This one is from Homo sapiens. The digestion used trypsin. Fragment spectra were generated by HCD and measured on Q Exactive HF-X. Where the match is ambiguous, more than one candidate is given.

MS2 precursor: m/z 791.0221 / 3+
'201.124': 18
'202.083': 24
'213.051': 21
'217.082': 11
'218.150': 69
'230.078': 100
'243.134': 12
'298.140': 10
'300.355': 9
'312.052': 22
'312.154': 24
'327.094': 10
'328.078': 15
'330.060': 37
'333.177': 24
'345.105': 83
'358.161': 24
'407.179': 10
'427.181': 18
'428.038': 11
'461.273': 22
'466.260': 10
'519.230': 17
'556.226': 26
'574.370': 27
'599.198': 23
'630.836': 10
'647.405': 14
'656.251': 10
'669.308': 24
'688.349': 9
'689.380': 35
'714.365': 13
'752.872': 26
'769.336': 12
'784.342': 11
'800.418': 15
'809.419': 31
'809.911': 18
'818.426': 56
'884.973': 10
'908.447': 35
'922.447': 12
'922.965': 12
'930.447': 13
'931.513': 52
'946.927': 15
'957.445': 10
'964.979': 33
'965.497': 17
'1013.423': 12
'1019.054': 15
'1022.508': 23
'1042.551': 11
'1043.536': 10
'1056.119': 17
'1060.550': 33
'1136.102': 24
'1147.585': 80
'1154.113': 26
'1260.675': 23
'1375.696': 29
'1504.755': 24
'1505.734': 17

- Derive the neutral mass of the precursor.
  Computed: 2370.044 Da. Method: (m/z − 1.00728) × 3.

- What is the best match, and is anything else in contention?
  NDDIS(+79.97)ELEDLSELEDLKDAK
How sure: 0.99
Other contenders: none

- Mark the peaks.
  y2 at 218.150; y3 at 333.177; y4 at 461.273; y6 at 689.380; y7 at 818.426; y8 at 931.513; y8^2 at 466.260; y9 at 1060.550; y10 at 1147.585; y11 at 1260.675; y11^2 at 630.836; y12 at 1375.696; y12^2 at 688.349; y13 at 1504.755; y13^2 at 752.872; y14^2 at 809.419; y16^2 at 957.445; b2 at 230.078; b3 at 345.105; y2-17 at 201.124; y7-18 at 800.418; y9-18 at 1042.551; y9-17 at 1043.536; y16-98^2 at 908.447; y17-98^2 at 964.979; y18-98^2 at 1022.508; b2-17 at 213.051; b3-18 at 327.094; b3-17 at 328.078; b6-98 at 656.251; b7-98 at 769.336; a2 at 202.083; internal SE at 217.082; internal EL at 243.134; internal LED at 358.161

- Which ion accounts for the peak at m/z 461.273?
  The signal at m/z 461.273 corresponds to y4, namely the last 4 residues (KDAK), charge 1+.

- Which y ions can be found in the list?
  y2, y3, y4, y6, y7, y8, y9, y10, y11, y12, y13, y14 and y16.

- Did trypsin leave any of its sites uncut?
  1: after K17.